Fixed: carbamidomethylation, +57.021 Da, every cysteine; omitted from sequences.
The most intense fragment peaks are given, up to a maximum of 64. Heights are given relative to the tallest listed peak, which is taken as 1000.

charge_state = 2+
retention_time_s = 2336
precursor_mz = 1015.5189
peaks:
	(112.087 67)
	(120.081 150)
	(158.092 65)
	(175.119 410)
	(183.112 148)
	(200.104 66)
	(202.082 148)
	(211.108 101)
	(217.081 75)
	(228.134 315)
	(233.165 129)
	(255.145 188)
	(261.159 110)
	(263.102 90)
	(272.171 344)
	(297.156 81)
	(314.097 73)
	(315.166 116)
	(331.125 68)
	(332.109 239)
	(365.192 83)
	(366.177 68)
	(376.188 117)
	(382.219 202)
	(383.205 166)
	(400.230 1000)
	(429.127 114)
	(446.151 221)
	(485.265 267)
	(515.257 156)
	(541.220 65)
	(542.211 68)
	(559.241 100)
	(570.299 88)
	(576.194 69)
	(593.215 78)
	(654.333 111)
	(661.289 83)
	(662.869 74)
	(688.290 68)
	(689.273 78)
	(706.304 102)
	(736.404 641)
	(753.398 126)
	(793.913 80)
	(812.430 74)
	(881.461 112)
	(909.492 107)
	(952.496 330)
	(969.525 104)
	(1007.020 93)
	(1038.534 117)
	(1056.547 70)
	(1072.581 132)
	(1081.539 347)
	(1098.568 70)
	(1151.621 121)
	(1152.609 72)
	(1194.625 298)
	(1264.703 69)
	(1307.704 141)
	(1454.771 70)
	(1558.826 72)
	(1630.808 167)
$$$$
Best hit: INSEDFLLEAQVRDQPR
Assignment confidence: 0.99
Elemental formula: C87H140N26O30
Monoisotopic mass: 2029.0229 Da
Mass error: +0.2 ppm
Intensity explained: 83%
Bonds covered: 11 of 16
Measured neutral mass: 2029.023 Da
Fragment assignments:
112.087 → R-NH3 immonium
120.081 → F immonium
158.092 → y1-NH3
175.119 → y1
200.104 → int(AQ)
202.082 → int(NS)
211.108 → b2-NH3
217.081 → int(SE)
228.134 → b2
233.165 → int(FL-CO)
255.145 → y2-NH3
261.159 → int(FL)
263.102 → int(DF)
272.171 → y2
297.156 → b3-H2O
314.097 → int(SED-H2O)
315.166 → b3
331.125 → int(NSE)
332.109 → int(SED)
376.188 → int(DFL)
382.219 → y3-H2O
383.205 → y3-NH3
400.230 → y3
446.151 → int(NSED)
485.265 → y8 2+
515.257 → y4
541.220 → b5-H2O
542.211 → b5-NH3
559.241 → b5
654.333 → y5-NH3
662.869 → y11 2+
688.290 → b6-H2O
689.273 → b6-NH3
706.304 → b6
736.404 → y12 2+
753.398 → y6-NH3
793.913 → y13 2+
881.461 → y7-NH3
952.496 → y8-NH3
969.525 → y8
1081.539 → y9-NH3
1098.568 → y9
1194.625 → y10-NH3
1307.704 → y11-NH3
1454.771 → y12-NH3
1630.808 → b14

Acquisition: The sample: run type: standard. The fragmentation method was HCD. These are synthetic peptides, not a digest.